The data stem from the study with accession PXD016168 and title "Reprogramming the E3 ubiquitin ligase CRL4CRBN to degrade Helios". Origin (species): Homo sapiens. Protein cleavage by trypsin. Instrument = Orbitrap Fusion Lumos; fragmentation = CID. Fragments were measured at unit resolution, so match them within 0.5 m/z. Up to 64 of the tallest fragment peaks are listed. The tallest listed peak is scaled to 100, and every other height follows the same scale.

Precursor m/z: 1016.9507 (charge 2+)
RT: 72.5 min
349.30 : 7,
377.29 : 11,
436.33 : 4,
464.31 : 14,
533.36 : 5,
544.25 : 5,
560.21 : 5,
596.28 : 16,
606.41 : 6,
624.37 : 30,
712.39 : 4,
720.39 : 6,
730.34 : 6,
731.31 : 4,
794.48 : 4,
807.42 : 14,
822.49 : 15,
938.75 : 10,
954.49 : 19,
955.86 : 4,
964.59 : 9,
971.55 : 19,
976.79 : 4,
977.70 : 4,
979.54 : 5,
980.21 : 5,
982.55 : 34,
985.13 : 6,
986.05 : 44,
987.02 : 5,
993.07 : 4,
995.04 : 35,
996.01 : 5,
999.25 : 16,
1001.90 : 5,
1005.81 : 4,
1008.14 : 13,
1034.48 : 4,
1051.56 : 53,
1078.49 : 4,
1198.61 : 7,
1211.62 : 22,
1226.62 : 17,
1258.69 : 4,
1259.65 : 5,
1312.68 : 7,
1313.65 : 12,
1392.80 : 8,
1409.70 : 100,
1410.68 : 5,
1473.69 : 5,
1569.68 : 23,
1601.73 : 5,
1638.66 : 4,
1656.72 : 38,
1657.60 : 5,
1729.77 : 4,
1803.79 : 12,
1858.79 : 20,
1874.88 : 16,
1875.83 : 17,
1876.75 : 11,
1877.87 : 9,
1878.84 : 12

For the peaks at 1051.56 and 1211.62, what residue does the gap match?
The distance between the peaks is 160.06, which fits the residue mass of cysteine (C) with carbamidomethylation, 160.03.

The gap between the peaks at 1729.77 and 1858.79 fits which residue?
Gap of 129.02 observed, consistent with residue mass 129.04 for glutamate (E).

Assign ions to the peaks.
560.21 → y_4
720.39 → y_5 +C[+57.0215]
807.42 → y_6 +S
954.49 → y_7 +F
1051.56 → y_8 +P
1211.62 → y_9 +C[+57.0215]
1312.68 → y_10 +T
1409.70 → y_11 +P
1569.68 → y_12 +C[+57.0215]
1656.72 → y_13 +S
377.29 → b_1 +[+229.1629]-F
464.31 → b_2 +S
624.37 → b_3 +C[+57.0215]
822.49 → b_5 +PT
982.55 → b_6 +C[+57.0215]
1226.62 → b_8 +PF
1313.65 → b_9 +S
1473.69 → b_10 +C[+57.0215]
1601.73 → b_11 +Q
1729.77 → b_12 +Q
1858.79 → b_13 +E
1034.48 → y_8-17
1638.66 → y_13-18
964.59 → b_6-18
349.30 → a_1
436.33 → a_2
596.28 → a_3
794.48 → a_5
1198.61 → a_8
1008.14 → precursor-18(2+)
1410.68 → y_11 13C
1657.60 → y_13 13C

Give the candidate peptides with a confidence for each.
[+229.1629]-FSC[+57.0215]PTC[+57.0215]PFSC[+57.0215]QQER
Certainty: firm, 99%
Competing matches: nothing close

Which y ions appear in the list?
y4, y5, y6, y7, y8, y9, y10, y11, y12 and y13.